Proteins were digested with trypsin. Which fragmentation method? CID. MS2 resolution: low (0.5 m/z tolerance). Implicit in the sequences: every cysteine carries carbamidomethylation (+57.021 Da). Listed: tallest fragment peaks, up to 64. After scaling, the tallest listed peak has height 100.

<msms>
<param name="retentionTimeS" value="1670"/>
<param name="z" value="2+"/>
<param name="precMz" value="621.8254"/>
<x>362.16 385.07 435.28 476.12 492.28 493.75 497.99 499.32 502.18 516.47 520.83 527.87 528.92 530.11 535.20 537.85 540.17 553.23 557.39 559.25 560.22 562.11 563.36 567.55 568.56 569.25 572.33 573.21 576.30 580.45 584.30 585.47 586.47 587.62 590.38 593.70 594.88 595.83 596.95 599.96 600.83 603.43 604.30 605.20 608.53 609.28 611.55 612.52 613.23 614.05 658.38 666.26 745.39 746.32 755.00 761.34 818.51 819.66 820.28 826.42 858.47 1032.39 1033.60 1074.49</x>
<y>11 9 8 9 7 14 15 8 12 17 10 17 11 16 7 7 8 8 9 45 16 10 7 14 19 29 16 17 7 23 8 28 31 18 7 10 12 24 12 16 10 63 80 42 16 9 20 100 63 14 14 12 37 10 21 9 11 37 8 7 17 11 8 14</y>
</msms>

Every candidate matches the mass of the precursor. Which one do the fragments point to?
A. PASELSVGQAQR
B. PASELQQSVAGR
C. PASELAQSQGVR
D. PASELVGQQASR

Select A (PASELSVGQAQR). b and y ions matched: 11 for A, 7 for B, 8 for C and 8 for D.

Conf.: confident
Peaks accounted for:
612.52 → prec-H2O++
559.25 → y5+
745.39 → y7+
585.47 → b6+
858.47 → y8+
560.22 → y5+ isotope
1074.49 → y10+
658.38 → y6+
502.18 → y4+
666.26 → b7-H2O+
746.32 → y7+ isotope
385.07 → b4+
537.85 → y10++